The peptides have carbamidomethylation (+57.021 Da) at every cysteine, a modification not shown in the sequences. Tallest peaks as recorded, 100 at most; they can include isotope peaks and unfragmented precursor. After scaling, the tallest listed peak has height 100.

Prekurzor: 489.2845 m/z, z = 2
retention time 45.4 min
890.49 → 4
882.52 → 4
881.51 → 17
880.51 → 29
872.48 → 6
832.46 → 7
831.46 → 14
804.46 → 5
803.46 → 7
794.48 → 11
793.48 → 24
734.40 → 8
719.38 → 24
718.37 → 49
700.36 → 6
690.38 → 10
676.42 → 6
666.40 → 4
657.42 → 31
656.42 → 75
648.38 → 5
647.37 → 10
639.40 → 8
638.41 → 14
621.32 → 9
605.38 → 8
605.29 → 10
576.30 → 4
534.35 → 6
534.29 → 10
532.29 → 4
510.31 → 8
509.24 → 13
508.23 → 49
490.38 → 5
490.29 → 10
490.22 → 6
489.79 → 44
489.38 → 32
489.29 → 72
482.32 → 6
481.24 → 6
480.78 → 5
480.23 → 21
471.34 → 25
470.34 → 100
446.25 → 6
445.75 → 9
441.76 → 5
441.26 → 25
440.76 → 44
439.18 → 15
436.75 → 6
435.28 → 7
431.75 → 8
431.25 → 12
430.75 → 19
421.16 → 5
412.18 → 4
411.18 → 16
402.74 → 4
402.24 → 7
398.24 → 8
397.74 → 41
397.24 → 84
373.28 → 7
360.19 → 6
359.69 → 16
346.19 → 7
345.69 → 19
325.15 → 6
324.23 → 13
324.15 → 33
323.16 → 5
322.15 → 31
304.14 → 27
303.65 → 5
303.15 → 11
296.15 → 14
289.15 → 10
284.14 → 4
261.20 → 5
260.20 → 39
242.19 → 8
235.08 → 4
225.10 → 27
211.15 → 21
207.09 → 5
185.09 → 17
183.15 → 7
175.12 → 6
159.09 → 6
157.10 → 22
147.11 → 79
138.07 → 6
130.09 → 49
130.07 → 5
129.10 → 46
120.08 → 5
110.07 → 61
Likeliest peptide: PSHWPLIK
Chance of being right: 99%
Modified residues: none
Chemical formula: C48H72N12O10
Precursor mass error: +5.1 ppm
Cleavages seen: 7 of 7
Species: Homo sapiens
Stretches of unproven order: none
Peak identities:
m/z 470.34: y4
m/z 397.24: y6^2+
m/z 147.11: y1
m/z 656.42: y5
m/z 489.29: precursor^2+
m/z 110.07: imm(H)
m/z 718.37: b6
m/z 130.09: y1-NH3
m/z 508.23: b4
m/z 129.10: y1-H2O
m/z 440.76: y7^2+
m/z 489.79: precursor^2+ isotope
m/z 397.74: y6^2+ isotope
m/z 260.20: y2
m/z 324.15: int(HW)
m/z 322.15: b3
m/z 657.42: y5 isotope
m/z 880.51: y7
m/z 304.14: b3-H2O
m/z 225.10: int(SH)
m/z 471.34: y4 isotope
m/z 441.26: y7^2+ isotope
m/z 793.48: y6
m/z 719.38: b6 isotope
m/z 157.10: a2
m/z 211.15: int(PL)
m/z 185.09: b2
m/z 881.51: y7 isotope
m/z 359.69: b6^2+
m/z 411.18: int(SHW)
m/z 296.15: int(HW-CO)
m/z 831.46: b7
m/z 324.23: int(PLI)
m/z 509.24: b4 isotope
m/z 303.15: b5^2+
m/z 794.48: y6 isotope
m/z 690.38: a6
m/z 605.29: b5
m/z 534.29: int(HWPL)
m/z 490.29: precursor^2+ 2nd isotope
m/z 510.31: int(WPLI)
m/z 398.24: y6^2+ 2nd isotope
m/z 242.19: y2-H2O
m/z 803.46: a7
m/z 832.46: b7 isotope
m/z 373.28: y3
m/z 183.15: int(PL-CO)
m/z 700.36: b6-H2O
m/z 360.19: b6^2+ isotope
m/z 325.15: int(HW) isotope
m/z 159.09: imm(W)
m/z 323.16: b3 isotope
m/z 303.65: b5^2+ isotope
m/z 804.46: a7 isotope
m/z 261.20: y2 isotope
m/z 207.09: int(SH-H2O)
m/z 441.76: y7^2+ 2nd isotope
m/z 882.52: y7 2nd isotope
m/z 412.18: int(SHW) isotope
m/z 284.14: int(WP)

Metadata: Sample species: Homo sapiens. Note that fragmentation was by HCD.